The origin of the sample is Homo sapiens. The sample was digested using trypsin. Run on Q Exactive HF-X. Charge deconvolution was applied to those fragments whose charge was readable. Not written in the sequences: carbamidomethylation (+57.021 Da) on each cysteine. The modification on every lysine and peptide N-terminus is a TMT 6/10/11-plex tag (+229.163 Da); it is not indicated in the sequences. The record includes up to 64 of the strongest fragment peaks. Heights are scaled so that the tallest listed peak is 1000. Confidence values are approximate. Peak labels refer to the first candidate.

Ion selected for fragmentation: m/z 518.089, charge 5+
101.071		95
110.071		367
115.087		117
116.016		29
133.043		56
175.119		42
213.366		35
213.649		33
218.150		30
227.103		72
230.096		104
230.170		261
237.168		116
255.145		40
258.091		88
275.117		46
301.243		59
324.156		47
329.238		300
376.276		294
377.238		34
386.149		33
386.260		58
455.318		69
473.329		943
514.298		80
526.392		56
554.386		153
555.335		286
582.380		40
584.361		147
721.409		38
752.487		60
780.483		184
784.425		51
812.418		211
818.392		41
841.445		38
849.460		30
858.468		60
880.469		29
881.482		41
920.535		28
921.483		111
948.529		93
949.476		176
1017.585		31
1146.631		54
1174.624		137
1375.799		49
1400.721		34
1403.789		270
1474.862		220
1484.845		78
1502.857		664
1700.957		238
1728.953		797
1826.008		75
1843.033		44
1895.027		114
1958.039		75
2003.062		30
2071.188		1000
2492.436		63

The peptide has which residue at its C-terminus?
Lysine, K.

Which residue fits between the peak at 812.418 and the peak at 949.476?
gap=137.058; residue=histidine (H); residue mass=137.059

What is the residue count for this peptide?
It contains 16 residues.

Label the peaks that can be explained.
y1+ at 376.276, y2+ at 473.329, y2++ at 237.168, y5+ at 858.468, y9+++ at 514.298, b1+ at 329.238, b3+ at 555.335, b5+ at 812.418, b6+ at 949.476, b8+ at 1403.789, b9+ at 1502.857, b11+ at 1728.953, b12+ at 1826.008, y2-H2O+ at 455.318, y3-NH3+ at 584.361, y5-NH3+ at 841.445, b9-H2O+ at 1484.845, a1+ at 301.243, a5+ at 784.425, a6+ at 921.483, a8+ at 1375.799, a9+ at 1474.862, a11+ at 1700.957, internal PE at 227.103, internal PC-CO at 230.096, internal PC at 258.091, internal PEP at 324.156, internal PCQ at 386.149, internal PKV at 554.386, internal PKVPE at 780.483, internal PCHPK at 849.460, internal PCHPKV at 948.529, imm Q at 101.071, imm H at 110.071, imm C(cam) at 133.043, cleaved tag at 230.170

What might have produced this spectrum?
VPEPCHPKVPEPCQPK (99%)

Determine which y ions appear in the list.
y1, y2, y5 and y9.

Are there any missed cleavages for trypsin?
1 missed, following K8.

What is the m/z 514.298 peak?
The identity of the m/z 514.298 peak is y9+++: the last 9 residues (KVPEPCQPK), charge 3+.